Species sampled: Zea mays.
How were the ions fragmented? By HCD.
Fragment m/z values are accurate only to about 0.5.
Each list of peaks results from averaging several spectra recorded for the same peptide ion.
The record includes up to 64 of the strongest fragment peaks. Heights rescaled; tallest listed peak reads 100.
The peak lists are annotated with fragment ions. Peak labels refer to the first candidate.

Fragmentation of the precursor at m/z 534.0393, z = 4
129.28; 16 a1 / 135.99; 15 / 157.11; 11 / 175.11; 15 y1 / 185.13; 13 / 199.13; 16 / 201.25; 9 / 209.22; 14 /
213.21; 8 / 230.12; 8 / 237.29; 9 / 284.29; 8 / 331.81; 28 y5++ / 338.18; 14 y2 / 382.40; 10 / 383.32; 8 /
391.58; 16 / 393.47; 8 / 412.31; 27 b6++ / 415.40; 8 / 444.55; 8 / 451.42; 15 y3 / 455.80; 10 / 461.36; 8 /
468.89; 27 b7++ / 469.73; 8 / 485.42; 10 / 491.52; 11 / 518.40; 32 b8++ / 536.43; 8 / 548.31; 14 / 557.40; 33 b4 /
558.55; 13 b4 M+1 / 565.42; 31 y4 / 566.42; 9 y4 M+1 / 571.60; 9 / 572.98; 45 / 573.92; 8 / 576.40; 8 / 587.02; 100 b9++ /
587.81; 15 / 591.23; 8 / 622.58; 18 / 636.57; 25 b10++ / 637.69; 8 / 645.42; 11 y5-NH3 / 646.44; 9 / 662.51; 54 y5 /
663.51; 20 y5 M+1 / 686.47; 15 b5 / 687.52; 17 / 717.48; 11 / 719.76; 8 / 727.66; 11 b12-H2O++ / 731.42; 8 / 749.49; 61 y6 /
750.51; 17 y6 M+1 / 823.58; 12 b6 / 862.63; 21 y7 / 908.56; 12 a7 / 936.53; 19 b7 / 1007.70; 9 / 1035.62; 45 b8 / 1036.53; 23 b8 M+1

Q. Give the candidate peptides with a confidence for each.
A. RWVDEHLVHVLSPNIYR (prob. 99%)